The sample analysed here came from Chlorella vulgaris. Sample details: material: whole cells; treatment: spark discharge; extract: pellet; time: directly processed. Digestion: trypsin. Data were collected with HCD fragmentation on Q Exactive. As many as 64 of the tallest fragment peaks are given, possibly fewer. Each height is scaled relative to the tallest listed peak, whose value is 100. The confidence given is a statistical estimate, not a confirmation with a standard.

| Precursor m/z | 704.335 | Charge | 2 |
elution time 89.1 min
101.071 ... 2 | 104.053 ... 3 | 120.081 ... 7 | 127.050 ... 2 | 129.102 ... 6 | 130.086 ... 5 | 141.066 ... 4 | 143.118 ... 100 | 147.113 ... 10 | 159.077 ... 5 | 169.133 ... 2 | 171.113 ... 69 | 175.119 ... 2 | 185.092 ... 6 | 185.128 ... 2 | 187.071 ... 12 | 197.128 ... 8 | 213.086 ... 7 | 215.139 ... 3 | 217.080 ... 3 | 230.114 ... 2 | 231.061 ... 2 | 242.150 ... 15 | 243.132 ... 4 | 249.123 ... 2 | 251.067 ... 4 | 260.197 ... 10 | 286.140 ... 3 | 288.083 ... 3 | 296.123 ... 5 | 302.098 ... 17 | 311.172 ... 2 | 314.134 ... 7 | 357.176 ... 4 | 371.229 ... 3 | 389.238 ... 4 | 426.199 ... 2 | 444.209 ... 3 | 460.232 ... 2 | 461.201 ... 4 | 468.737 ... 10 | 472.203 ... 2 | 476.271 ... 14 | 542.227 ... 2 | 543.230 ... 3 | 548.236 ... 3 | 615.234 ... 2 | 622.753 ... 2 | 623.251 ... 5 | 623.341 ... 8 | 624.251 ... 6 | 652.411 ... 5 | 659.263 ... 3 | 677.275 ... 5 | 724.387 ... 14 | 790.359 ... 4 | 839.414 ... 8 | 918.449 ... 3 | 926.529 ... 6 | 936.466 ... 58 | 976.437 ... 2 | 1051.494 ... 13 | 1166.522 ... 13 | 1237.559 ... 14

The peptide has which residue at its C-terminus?
K, lysine.

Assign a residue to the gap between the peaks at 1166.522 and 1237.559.
The difference is 71.037, which corresponds to alanine (A), residue mass 71.037.

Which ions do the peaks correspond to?
147.113 (y_1), 260.197 (y_2), 389.238 (y_3), 476.271 (y_4), 623.341 (y_5), 724.387 (y_6), 839.414 (y_7), 936.466 (y_8), 468.737 (y_8++), 1051.494 (y_9), 1166.522 (y_10), 1237.559 (y_11), 171.113 (b_2), 242.150 (b_3), 357.176 (b_4), 472.203 (b_5), 129.102 (y_1-H2O), 130.086 (y_1-NH3), 371.229 (y_3-H2O), 918.449 (y_8-H2O), 143.118 (a_2), 444.209 (a_5), 159.077 (int AD-CO), 185.092 (int DP-CO), 185.128 (int LA), 187.071 (int AD), 213.086 (int DP), 215.139 (int EL-CO), 217.080 (int DT), 231.061 (int DD), 243.132 (int EL), 249.123 (int TF), 296.123 (int PDT-H2O), 302.098 (int ADD), 314.134 (int PDT), 461.201 (int PDTF), 548.236 (int PDTFS), 677.275 (int PDTFSE), 120.081 (immonium F)

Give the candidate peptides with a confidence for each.
GLADDPDTFSELK 99%

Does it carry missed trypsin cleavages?
Missed sites: 0.